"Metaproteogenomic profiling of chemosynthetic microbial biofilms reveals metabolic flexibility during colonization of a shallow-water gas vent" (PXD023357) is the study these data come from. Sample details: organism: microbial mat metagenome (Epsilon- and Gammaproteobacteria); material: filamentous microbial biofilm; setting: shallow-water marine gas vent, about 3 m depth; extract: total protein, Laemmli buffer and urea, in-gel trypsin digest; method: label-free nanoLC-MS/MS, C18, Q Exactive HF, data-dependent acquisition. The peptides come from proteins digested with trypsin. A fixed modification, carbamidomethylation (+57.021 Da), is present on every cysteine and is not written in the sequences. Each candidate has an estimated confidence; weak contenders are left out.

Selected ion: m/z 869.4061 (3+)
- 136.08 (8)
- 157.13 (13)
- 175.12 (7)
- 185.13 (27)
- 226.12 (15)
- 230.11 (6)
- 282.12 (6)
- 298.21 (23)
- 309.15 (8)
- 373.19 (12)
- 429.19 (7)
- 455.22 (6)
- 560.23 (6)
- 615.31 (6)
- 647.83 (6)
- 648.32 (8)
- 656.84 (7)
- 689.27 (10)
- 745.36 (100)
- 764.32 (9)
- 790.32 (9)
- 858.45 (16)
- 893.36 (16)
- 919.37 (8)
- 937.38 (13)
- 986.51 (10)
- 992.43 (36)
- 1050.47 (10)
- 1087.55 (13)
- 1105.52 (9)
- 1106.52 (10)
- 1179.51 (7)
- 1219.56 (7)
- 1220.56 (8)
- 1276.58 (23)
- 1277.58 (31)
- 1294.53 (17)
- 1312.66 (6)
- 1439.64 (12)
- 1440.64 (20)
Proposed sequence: SGHFMETFIEDPQTQLPGTSMPR
Confidence: 0.99
Mods: none
Formula: C113H172N30O37S2
Calculated mass: 2605.1941 Da
Share of listed intensity explained: 53%
Bond coverage: 15 of 22
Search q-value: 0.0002
Observed mass: 2605.196 Da
Assignments:
y1 175.12
PQ internal 226.12
QT internal 230.11
b3 282.12
y7++ 373.19
b4 429.19
PQTQ internal 455.22
b5 560.23
y12-H2O++ 647.83
y6 648.32
y12++ 656.84
b6 689.27
y7 745.36
b7 790.32
y8 858.45
b8-H2O 919.37
b8 937.38
y9 986.51
b9 1050.47
y10 1087.55
b10 1179.51
b11 1294.53
y12 1312.66
Probably co-isolated: ALLYGNIVEEEEAMR, charge 2, m/z 868.93; its peaks: b2 185.13, b3 298.21, y6 764.32, y7 893.36, y8 992.43, y9 1105.52, y10 1219.56, y11 1276.58, y12 1439.64